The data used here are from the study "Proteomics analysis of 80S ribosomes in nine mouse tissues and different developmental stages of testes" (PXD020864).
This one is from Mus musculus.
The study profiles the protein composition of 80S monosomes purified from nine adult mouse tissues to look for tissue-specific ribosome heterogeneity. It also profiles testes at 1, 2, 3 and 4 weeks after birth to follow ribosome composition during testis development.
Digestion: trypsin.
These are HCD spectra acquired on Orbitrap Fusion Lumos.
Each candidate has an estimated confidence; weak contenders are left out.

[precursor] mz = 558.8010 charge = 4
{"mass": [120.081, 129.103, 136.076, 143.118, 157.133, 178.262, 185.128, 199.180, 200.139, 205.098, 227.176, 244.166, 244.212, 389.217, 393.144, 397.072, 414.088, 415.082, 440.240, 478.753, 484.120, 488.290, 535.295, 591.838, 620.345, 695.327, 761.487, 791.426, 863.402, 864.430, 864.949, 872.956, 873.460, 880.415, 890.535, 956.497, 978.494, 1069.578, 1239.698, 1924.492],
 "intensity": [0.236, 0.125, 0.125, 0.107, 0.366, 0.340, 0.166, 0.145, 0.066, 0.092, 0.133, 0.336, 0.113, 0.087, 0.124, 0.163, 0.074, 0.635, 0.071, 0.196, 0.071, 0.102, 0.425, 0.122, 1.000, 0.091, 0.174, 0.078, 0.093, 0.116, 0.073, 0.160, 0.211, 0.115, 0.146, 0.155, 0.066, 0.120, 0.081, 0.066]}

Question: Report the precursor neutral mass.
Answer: 2231.175 Da, from (m/z − 1.00728) × 4.

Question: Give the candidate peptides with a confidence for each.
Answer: ALFGVYDNIGILGNFEKHPK (prob. 99%)

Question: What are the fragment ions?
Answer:
m/z 244.166: y2
m/z 956.497: y8
m/z 478.753: y8++
m/z 1069.578: y9
m/z 535.295: y9++
m/z 591.838: y10++
m/z 1239.698: y11
m/z 620.345: y11++
m/z 791.426: y14++
m/z 872.956: y15++
m/z 185.128: b2
m/z 389.217: b4
m/z 488.290: b5
m/z 880.415: b8
m/z 129.103: y1-H2O
m/z 864.430: y15-NH3++
m/z 863.402: b8-NH3
m/z 157.133: a2
m/z 199.180: internal IL-CO
m/z 205.098: internal FG
m/z 227.176: internal IL
m/z 393.144: internal YDN
m/z 120.081: F immonium
m/z 136.076: Y immonium
m/z 873.460: y15++ M+1